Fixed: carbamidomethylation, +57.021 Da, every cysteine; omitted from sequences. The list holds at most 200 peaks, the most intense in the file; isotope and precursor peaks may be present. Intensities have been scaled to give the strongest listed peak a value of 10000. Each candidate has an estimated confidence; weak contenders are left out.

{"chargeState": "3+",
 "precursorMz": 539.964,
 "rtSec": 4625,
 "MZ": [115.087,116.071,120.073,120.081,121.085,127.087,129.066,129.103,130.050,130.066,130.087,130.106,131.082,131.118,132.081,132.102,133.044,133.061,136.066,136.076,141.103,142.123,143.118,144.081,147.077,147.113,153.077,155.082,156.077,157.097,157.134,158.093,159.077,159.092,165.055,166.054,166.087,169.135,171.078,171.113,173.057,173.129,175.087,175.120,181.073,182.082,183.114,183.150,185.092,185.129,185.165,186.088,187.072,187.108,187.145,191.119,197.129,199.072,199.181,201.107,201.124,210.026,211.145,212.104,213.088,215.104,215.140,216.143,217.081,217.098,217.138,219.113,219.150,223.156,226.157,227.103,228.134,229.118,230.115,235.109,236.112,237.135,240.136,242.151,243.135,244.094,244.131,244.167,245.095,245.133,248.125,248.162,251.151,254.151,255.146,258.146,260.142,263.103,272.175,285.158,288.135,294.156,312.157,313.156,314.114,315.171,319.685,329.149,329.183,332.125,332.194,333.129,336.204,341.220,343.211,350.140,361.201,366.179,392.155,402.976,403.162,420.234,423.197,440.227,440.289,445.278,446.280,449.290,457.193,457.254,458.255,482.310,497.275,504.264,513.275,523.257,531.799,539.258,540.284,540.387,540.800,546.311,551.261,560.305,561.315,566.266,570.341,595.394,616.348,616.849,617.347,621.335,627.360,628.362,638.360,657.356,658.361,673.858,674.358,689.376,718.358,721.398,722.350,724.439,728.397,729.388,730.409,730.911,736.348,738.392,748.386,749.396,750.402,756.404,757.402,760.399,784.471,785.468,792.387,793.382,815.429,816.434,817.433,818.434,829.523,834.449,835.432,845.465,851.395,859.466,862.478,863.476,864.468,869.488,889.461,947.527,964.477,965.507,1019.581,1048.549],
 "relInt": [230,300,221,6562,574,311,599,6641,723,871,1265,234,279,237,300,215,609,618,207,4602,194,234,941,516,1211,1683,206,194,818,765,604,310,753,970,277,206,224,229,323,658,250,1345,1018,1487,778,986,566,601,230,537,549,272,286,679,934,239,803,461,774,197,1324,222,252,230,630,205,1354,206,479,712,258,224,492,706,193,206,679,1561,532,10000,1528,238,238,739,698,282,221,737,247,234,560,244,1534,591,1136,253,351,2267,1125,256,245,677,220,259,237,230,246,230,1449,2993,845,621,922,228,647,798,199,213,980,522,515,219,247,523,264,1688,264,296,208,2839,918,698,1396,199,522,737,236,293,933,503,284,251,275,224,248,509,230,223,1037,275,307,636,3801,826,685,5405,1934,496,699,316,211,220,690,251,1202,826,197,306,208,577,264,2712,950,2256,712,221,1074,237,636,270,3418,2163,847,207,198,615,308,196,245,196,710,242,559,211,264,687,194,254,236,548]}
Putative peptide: VVHLGDQLEGINAPR [high]
Mods: none
Formula: C70H116N22O22
Calculated mass: 1616.8635 Da
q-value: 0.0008
Measured neutral mass: 1616.870 Da
Order taken from the database: V1-H3, G5-D6
Fragment assignments: y1-NH3 (158.093) | y1 (175.120) | y2-NH3 (255.146) | y2 (272.175) | b3 (336.204) | y3 (343.211) | y4-NH3 (440.227) | b4 (449.290) | y4 (457.254) | y4 isotope (458.255) | y5 (570.341) | b6 (621.335) | y6 (627.360) | y6 isotope (628.362) | b13^2 (673.858) | b13^2 isotope (674.358) | a7 (721.398) | y7-H2O (738.392) | b7 (749.396) | b7 isotope (750.402) | y7 (756.404) | y7 isotope (757.402) | b8-NH3 (845.465) | b8 (862.478) | b8 isotope (863.476) | y8 (869.488) | b10 (1048.549)

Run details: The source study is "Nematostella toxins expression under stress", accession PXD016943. The sample was prepared from Nematostella vectensis. Sample details: material: whole polyps (3 females pooled); strain: North Carolina population; treatment: control (20 °C, normal conditions). The protease here was trypsin. The instrument in this experiment was Q Exactive; ions were fragmented by HCD.